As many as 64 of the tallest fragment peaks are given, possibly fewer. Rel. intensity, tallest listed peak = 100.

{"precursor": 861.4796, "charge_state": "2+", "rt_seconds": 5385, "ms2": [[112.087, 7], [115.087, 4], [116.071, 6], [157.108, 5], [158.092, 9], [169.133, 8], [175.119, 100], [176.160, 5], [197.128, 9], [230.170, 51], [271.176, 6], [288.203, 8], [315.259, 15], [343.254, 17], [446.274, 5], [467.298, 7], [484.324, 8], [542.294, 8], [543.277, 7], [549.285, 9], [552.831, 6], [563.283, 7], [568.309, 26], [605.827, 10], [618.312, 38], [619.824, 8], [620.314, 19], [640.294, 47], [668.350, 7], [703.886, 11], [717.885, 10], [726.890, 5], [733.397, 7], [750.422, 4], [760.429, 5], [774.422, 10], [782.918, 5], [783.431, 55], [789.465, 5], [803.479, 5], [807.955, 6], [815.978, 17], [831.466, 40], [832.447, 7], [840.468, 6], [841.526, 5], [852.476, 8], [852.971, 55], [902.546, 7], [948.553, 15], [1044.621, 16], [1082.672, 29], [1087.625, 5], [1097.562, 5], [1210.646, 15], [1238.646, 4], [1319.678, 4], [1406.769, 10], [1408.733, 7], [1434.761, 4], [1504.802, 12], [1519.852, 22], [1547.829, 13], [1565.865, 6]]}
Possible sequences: {"[TMT6plex]-LC[Carbamidomethyl]DIQPFLPVLR + a sodium ion in place of a proton (+21.982 Da) (site open)": 0.90}
Labelled peaks: 175.12 [y1]; 852.97 [p-NH3++]; 230.17 [intact tag]; 640.29 [b3]; 1082.67 [y9]; 343.25 [b1]; 1210.65 [a8]; 315.26 [a1]; 1406.77 [a10]; 158.09 [y1-NH3]; 484.32 [y4]; 288.20 [y2]; 852.48 [p-H2O++]; 467.30 [y4-NH3]; 112.09 [imm(R-NH3)]; 271.18 [y2-NH3]; 841.53 [y7]; 157.11 [y1-H2O]; 1434.76 [b10]; 1238.65 [b8]

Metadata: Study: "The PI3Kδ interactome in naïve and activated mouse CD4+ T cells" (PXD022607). In terms of species, the sample is from Mus musculus. Sample conditions: material: CD4+ T cell blasts; extract: streptavidin affinity purification; mixed: p110δ-AviTag vs control pull-down, unstimulated vs TCR-stimulated. The peptides come from proteins digested with trypsin. The fragmentation method was HCD, and the measurements were made on Q Exactive Plus.